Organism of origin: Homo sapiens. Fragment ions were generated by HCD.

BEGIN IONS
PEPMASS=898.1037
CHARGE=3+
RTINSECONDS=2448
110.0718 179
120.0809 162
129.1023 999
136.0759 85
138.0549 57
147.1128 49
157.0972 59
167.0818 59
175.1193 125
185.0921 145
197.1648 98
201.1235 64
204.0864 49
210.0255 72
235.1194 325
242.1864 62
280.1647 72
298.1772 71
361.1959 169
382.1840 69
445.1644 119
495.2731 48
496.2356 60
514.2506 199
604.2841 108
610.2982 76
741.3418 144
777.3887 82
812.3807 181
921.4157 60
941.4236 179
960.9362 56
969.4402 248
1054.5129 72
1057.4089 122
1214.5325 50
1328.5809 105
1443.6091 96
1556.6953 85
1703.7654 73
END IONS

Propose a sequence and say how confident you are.
KIPSITDPHFIDNC[+57.0215]IEAHNEWR
ID confidence: 0.99

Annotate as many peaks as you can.
110.0718 Imm-H | 120.0809 Imm-F | 157.0972 internal PS-28 | 167.0818 internal PS-18 | 175.1193 y(1) | 185.0921 internal PS | 201.1235 internal SI | 235.1194 internal PH | 242.1864 b(2) | 280.1647 internal IPS-18 | 298.1772 internal IPS | 361.1959 y(2) | 495.2731 b(9)^2 | 514.2506 internal PSITD | 604.2841 y(4) | 610.2982 internal PHFID | 741.3418 y(5) | 812.3807 y(6) | 941.4236 y(7) | 969.4402 y(15)^2 | 1054.5129 y(8) | 1214.5325 y(9) | 1328.5809 y(10) | 1443.6091 y(11) | 1556.6953 y(12) | 1703.7654 y(13)

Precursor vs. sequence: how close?
The calculated m/z is 898.1027, so the error is +1.1 ppm.

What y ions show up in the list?
y1, y2, y4, y5, y6, y7, y8, y9, y10, y11, y12, y13 and y15.

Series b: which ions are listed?
b2 and b9.